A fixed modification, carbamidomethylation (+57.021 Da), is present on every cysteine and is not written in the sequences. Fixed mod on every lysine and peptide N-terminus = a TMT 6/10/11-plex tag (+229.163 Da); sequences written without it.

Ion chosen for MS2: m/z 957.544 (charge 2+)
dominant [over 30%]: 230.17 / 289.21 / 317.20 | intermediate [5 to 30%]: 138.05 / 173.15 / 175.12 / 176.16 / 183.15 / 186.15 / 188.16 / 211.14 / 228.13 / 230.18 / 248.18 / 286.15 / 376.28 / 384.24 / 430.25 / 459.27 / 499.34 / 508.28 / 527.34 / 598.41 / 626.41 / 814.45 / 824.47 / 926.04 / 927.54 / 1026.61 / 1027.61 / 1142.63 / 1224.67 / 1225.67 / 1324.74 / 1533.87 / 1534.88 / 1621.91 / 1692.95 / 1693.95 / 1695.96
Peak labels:
175.12  y1
459.27  y4
814.45  y7
927.54  y8
1026.61  y9
317.20  b1
527.34  b3
626.41  b4
286.15  y2-NH3
1224.67  y11-CH4SO
1533.87  y14-CH4SO
824.47  b6-CH4SO
289.21  a1
499.34  a3
598.41  a4
230.17  cleaved tag
1027.61  y9 M+1
First choice: SPLVM[Oxidation]DVLNIQGVQR
Match probability: 99%
PTMs: oxidation on M5 | Formula: C80[13C]4H145N22[15N]O25S | Species: Mus musculus | Precursor neutral mass: 1913.073 Da | Residues whose order the peaks leave open: P2-L3, M5-D6, N9-Q11, G12-Q14

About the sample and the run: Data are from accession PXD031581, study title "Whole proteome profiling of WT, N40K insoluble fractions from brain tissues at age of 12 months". The material is from Mus musculus. Peptides were generated by digestion with trypsin. Mass spectrometer Q Exactive HF, fragmentation HCD.